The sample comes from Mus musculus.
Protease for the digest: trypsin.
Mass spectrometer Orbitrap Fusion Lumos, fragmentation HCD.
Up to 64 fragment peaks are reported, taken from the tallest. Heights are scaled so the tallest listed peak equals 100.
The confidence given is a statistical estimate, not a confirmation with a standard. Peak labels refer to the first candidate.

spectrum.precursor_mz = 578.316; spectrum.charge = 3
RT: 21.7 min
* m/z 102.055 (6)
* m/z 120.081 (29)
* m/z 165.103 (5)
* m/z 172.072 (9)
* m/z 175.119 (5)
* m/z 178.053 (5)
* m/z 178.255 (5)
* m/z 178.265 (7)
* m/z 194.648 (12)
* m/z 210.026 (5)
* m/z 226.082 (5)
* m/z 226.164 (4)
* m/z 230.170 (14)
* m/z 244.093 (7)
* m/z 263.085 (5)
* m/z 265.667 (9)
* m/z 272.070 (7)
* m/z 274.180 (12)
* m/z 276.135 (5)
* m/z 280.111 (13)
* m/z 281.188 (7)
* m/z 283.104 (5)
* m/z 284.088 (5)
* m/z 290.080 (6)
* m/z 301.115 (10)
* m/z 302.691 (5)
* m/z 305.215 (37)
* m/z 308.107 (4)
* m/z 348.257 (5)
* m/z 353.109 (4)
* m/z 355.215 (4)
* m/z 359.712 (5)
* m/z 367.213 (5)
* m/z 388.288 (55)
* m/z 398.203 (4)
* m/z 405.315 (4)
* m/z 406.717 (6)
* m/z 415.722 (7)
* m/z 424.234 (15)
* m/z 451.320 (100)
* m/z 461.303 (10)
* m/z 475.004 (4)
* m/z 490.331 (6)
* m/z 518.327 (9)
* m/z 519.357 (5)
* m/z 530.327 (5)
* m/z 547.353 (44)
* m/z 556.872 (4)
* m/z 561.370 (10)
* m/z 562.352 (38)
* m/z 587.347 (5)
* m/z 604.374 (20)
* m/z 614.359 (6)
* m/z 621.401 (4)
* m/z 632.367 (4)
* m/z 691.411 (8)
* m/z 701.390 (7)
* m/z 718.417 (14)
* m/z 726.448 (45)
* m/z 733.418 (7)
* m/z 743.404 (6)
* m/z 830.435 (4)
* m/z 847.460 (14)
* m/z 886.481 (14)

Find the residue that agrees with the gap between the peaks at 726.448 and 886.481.
The two peaks differ by 160.033; this matches cysteine (C) with carbamidomethylation, residue mass 160.031.

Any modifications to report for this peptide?
Yes. The peptide carries the following: a TMTpro tag on K2, carbamidomethylation on C6 and a TMTpro tag on K9.

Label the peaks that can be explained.
451.320 y1
726.448 y3
547.353 b2
562.352 y2-NH3
305.215 tag ion
120.081 imm F
604.374 b3
424.234 b5^2
886.481 y4
718.417 b4
847.460 b5
280.111 int(C(cam)F-CO)
274.180 b2^2
561.370 y2-H2O
301.115 int(GNE)
265.667 b2-NH3^2
172.072 int(GN)
244.093 int(NE)
415.722 b5-NH3^2
701.390 b4-NH3
272.070 int(EC(cam)-H2O)
733.418 int(K(tmtpro)GNE)
102.055 imm E
490.331 int(K(tmtpro)G)
290.080 int(EC(cam))
302.691 b3^2
226.082 int(NE-H2O)
587.347 b3-NH3
519.357 a2
276.135 int(FQ)
359.712 b4^2
530.327 b2-NH3
283.104 int(GNE-H2O)
226.164 y1^2
830.435 b5-NH3
308.107 int(C(cam)F)
355.215 y3-NH3^2

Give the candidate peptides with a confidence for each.
NK(tmtpro)GNEC(cam)FQK(tmtpro) - 0.99